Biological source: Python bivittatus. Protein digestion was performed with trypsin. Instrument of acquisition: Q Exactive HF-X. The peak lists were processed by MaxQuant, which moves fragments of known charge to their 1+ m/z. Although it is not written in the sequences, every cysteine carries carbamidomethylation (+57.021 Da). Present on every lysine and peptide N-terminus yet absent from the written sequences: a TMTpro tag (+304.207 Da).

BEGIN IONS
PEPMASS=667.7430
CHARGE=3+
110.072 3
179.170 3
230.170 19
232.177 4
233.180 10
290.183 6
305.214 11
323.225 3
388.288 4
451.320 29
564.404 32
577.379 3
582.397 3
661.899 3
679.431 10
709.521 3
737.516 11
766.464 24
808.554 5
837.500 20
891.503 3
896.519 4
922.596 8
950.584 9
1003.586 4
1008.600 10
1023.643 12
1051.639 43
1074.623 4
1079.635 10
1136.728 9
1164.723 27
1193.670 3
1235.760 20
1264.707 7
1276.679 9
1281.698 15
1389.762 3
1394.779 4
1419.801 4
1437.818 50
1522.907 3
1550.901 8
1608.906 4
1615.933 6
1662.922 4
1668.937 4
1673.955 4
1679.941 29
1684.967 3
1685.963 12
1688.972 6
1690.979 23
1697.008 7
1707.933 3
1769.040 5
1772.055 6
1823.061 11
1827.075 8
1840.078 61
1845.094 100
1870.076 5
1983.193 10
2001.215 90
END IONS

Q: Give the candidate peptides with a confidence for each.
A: KANELASDIK
Probability correct: 99%

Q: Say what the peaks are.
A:
- 305.214: cleaved tag
- 451.320: y1+
- 564.404: y2+
- 661.899: b7++
- 679.431: y3+
- 709.521: a1+
- 737.516: b1+
- 766.464: y4+
- 808.554: b2+
- 837.500: y5+
- 922.596: b3+
- 950.584: y6+
- 1023.643: a4+
- 1051.639: b4+
- 1079.635: y7+
- 1136.728: a5+
- 1164.723: b5+
- 1193.670: y8+
- 1235.760: b6+
- 1264.707: y9+
- 1419.801: b8-H2O+
- 1437.818: b8+
- 1522.907: a9+
- 1550.901: b9+
- 2001.215: parent+

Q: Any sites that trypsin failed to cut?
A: No cut occurred after K1, so the count is 1.

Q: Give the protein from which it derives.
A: Nebulin-related-anchoring protein-like (LOC103055167, A0A9F2RCD1), residues 320 to 329.